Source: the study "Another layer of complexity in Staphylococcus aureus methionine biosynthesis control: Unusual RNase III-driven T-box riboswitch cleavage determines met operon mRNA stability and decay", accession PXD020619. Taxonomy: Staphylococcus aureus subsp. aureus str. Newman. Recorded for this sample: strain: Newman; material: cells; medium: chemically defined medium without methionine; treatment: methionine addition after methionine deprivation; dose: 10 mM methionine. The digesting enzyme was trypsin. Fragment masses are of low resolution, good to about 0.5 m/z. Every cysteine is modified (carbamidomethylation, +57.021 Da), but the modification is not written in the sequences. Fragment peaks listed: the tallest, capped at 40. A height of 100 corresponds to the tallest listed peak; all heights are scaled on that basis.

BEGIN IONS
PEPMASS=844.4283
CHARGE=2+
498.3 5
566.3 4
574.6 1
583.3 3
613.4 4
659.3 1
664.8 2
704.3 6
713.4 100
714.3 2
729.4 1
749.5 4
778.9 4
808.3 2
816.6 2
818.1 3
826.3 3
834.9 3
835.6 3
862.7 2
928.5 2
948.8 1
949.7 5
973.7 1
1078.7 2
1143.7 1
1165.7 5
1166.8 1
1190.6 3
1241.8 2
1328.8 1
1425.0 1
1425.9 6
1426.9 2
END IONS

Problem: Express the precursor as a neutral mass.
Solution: The expression (m/z − 1.00728) × 2 evaluates to 1686.842 Da.

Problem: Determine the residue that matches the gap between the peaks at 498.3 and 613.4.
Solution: The two peaks differ by 115.1; this matches aspartate (D), residue mass 115.0.

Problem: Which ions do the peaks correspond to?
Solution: 498.3 [y4], 613.4 [y5], 749.5 [y6], 949.7 [y8], 1165.7 [y10], 583.3 [y10 2+], 1425.9 [y12], 713.4 [y12 2+], 778.9 [y13 2+], 826.3 [b7], 1190.6 [b10], 808.3 [b7-H2O], 835.6 [prec-H2O 2+], 1166.8 [y10 M+1], 1426.9 [y12 M+1]

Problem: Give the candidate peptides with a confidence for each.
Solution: MMPYSESLK(+8.01)DTLVR(+10.01)
Confidence in the match: high, 99%

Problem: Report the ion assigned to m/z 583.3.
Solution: m/z 583.3 is due to y10 2+, that is, the last 10 residues (SESLKDTLVR), charge 2+.